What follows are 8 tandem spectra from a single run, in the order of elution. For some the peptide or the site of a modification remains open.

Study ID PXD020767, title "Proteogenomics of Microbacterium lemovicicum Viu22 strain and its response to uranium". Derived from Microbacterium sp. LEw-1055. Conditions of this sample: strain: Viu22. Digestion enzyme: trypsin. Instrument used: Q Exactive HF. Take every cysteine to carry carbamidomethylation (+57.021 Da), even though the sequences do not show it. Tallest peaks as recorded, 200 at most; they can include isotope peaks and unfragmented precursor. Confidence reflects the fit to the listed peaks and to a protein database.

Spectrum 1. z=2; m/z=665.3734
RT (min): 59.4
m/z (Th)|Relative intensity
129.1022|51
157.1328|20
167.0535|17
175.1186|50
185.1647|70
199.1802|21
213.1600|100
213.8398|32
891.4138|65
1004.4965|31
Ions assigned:
  175.1186 y1+ +R
  891.4138 y8+
  1004.4965 y9+ +I
  213.1600 b2+ +VL
  185.1647 a2+
Suggested sequence: VLLIGSEQSVER - 90%

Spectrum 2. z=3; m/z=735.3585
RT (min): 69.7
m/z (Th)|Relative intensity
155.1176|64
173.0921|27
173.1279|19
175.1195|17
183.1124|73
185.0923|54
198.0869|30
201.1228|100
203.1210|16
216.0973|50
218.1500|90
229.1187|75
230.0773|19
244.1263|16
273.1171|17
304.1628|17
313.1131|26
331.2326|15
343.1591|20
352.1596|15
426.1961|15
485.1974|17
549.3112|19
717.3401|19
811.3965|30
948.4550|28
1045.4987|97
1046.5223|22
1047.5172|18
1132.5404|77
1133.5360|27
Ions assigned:
  218.1500 y2+ +AK
  331.2326 y3+ +L
  549.3112 y5+ +SM
  811.3965 y7+ +FD
  948.4550 y8+ +H
  1045.4987 y9+ +P
  1132.5404 y10+ +S
  229.1187 b2+ +LD
  343.1591 b4+ +GG
  426.1961 b5-H2O+
  201.1228 a2+
  173.0921 int(TA)
  185.0923 int(SP)
  198.0869 int(SQ-H2O)
  216.0973 int(SQ)
  230.0773 int(DGG)
  244.1263 int(TAA)
  273.1171 int(GSQ)
  1133.5360 y10+ iso1
Suggested sequence: LDGGTTAAGSQISPHFDSMLAK - 90%

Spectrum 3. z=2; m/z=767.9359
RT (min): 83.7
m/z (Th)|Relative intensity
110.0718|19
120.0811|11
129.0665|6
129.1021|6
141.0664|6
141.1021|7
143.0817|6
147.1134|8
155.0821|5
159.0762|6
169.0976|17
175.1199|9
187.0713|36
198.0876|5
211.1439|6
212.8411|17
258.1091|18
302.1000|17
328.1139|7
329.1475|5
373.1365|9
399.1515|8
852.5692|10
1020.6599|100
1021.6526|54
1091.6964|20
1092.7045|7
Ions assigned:
  175.1199 y1+ +R
  852.5692 y8+
  1020.6599 y10+ +PA
  1091.6964 y11+ +A
  187.0713 b2+ +GE
  302.1000 b3+ +D
  373.1365 b4+ +A
  159.0762 a2+
  141.1021 int(AP-CO)
  143.0817 int(AA)
  169.0976 int(AP)
  211.1439 int(PL)
  258.1091 int(DAA)
  329.1475 int(DAAA)
  1092.7045 y11+ iso1
Suggested sequence: GEDAAAPAPLVAVVVR - 90%

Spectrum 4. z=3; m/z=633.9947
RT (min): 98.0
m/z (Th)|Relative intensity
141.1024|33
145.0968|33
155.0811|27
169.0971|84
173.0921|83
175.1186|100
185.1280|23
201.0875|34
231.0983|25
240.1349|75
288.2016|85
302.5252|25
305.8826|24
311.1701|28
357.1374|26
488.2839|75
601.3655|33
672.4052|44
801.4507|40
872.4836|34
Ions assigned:
  175.1186 y1+ +R
  288.2016 y2+ +L
  488.2839 y4+ +AE
  601.3655 y5+ +L
  672.4052 y6+ +A
  801.4507 y7+ +E
  872.4836 y8+ +A
  173.0921 b2+ +AT
  155.0811 b2-H2O+
  357.1374 b4-H2O+
  145.0968 a2+
  141.1024 int(PA-CO)
  169.0971 int(PA)
  185.1280 int(AL)
  201.0875 int(EA)
  231.0983 int(TE)
  240.1349 int(PAA)
  311.1701 int(PAAA)
Suggested sequence: ATSDIPAAATEAEALAELR - 90%

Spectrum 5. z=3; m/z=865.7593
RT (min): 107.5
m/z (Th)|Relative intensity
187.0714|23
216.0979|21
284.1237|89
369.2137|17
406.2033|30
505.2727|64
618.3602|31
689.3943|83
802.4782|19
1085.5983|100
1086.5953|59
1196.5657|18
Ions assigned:
  406.2033 y4+
  505.2727 y5+ +V
  618.3602 y6+ +I
  689.3943 y7+ +A
  802.4782 y8+ +I
  1085.5983 y11+ +PGE
  216.0979 b3+ +GAS
  187.0714 int(DA)
  284.1237 int(EPG)
  1086.5953 y11+ iso1
Suggested sequence: GASIEDAVSHLDWEPGEIAIVGSSR - 90%

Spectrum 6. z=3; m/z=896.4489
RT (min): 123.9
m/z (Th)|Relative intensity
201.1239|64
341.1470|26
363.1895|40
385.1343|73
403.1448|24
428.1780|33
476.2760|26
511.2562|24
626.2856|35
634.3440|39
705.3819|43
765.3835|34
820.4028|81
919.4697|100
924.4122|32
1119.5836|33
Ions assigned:
  363.1895 y3+ +TDK
  476.2760 y4+ +L
  634.3440 y6+ +GT
  705.3819 y7+ +A
  820.4028 y8+ +D
  919.4697 y9+ +V
  1119.5836 y11+ +SL
  403.1448 b4+
  765.3835 y15-NH3++
  385.1343 b4-H2O+
  201.1239 int(SL)
  341.1470 int(PQD)
  428.1780 int(SPQD)
Suggested sequence: EASDLVSPQDVADLQSLVDAGTLTDK - 90%

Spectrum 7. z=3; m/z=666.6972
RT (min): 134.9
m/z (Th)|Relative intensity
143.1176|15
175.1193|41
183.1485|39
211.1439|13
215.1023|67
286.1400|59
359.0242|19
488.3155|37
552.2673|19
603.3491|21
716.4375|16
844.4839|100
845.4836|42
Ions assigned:
  175.1193 y1+ +R
  488.3155 y4+ +TLV
  603.3491 y5+ +D
  716.4375 y6+ +L
  844.4839 y8+ +GA
  215.1023 b2+ +VD
  286.1400 b3+ +A
  183.1485 int(PI-CO)
  211.1439 int(PI)
  845.4836 y8+ iso1
Suggested sequence: VDAVTPIEETVGALDTLVR - 90%

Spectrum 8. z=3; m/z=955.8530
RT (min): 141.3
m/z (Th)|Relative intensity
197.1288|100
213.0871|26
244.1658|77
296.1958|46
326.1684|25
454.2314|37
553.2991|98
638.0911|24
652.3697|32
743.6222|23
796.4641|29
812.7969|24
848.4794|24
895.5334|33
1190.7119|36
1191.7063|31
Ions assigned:
  244.1658 y2+ +PK
  796.4641 y7+
  895.5334 y8+ +V
  1190.7119 y11+ +PVV
  296.1958 int(PVV)
  326.1684 int(LDP)
  454.2314 int(PDLQ)
  553.2991 int(PDLQV)
  1191.7063 y11+ iso1
Suggested sequence: GFQQGIFVAEEIAGLDPVVVPDLQVPK - 60%; else another sequence or form - 40%